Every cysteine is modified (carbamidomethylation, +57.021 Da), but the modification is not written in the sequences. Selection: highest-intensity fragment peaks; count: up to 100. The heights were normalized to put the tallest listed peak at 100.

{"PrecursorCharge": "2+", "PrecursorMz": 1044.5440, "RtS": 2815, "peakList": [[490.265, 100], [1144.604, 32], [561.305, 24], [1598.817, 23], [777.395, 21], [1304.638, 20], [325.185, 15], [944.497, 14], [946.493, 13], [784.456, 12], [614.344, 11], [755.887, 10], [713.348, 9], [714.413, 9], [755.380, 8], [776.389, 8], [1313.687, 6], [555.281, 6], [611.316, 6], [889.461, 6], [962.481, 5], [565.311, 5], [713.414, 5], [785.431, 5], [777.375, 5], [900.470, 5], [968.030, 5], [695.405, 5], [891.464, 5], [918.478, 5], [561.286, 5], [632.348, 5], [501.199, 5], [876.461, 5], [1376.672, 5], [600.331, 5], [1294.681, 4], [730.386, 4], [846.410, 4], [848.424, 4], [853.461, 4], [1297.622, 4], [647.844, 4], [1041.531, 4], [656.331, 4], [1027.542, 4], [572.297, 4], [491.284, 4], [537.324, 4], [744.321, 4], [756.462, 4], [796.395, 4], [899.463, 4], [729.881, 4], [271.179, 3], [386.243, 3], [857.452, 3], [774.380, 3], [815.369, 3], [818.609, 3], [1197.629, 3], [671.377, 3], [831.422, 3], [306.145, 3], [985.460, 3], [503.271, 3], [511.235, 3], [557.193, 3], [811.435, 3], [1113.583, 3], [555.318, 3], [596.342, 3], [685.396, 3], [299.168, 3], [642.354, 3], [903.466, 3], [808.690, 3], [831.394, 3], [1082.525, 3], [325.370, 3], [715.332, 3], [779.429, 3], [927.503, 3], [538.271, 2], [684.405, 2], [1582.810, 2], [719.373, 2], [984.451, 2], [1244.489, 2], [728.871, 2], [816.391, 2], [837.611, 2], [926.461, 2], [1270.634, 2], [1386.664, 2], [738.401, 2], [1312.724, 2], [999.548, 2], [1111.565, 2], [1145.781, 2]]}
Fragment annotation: 325.185 -> int(APVG), 490.265 -> y5, 561.305 -> y6, 596.342 -> b7-18, 614.344 -> b7, 632.348 -> y7, 695.405 -> b8-18, 713.414 -> b8, 719.373 -> y8, 756.462 -> a9, 776.389 -> y9, 784.456 -> b9, 857.452 -> y10-18, 926.461 -> b10-18, 944.497 -> b10, 1041.531 -> b11, 1144.604 -> y13, 1294.681 -> b14-18, 1304.638 -> y14, 1598.817 -> b18
Best candidate: LVSGGSLVACPATVGSAAPVGAF
Confidence in the match: 0.90
Alternatives: none in contention
Calculated mass: 2087.0721 Da
Precursor error: +0.6 ppm
From protein: OAR protein (CCNA_00974, A0A0H3C6X0)
Species: Caulobacter vibrioides
Residues whose order the peaks leave open: L1-L7, A12-V14, P19-F23

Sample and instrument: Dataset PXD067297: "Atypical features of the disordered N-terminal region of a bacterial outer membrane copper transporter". Organism(s): Caulobacter vibrioides NA1000. Sample details: strain: NA1000; medium: PYE. Digest: trypsin. Spectra from timsTOF Pro.